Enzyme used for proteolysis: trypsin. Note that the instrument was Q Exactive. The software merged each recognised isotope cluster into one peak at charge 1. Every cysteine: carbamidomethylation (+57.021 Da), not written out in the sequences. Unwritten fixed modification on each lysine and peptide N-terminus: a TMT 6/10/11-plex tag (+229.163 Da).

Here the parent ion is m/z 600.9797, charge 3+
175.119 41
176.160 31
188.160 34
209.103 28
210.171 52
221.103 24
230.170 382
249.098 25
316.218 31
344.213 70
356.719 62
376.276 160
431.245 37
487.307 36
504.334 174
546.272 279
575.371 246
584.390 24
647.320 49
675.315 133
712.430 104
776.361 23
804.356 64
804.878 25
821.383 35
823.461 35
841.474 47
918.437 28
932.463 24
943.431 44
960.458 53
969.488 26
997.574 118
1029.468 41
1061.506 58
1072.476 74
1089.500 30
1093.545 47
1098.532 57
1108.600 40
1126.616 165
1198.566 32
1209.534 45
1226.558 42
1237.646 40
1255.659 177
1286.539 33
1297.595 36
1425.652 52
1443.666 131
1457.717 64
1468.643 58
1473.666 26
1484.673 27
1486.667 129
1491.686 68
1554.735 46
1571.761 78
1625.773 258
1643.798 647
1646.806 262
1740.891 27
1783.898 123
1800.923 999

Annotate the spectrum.
376.276  y1+ +K
504.334  y2+ +Q
575.371  y3+ +A
712.430  y4+ +H
356.719  y4++
841.474  y5+ +E
997.574  y6+ +R
1126.616  y7+ +E
1255.659  y8+ +E
1457.717  y10+ +SD
344.213  b1+ +N
431.245  b2+ +S
546.272  b3+ +D
675.315  b4+ +E
804.356  b5+ +E
960.458  b6+ +R
1089.500  b7+ +E
1226.558  b8+ +H
1297.595  b9+ +A
1425.652  b10+ +Q
487.307  y2-NH3+
823.461  y5-H2O+
1108.600  y7-H2O+
1237.646  y8-H2O+
943.431  b6-NH3+
1072.476  b7-NH3+
1209.534  b8-NH3+
316.218  a1+
647.320  a4+
776.361  a5+
932.463  a6+
1061.506  a7+
1198.566  a8+
1800.923  parent+
230.170  whole tag

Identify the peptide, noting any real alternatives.
- NSDEEREHAQK 99%

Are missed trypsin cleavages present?
Cleavage was missed after R6, for a total of 1.

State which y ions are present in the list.
y1, y2, y3, y4, y5, y6, y7, y8 and y10.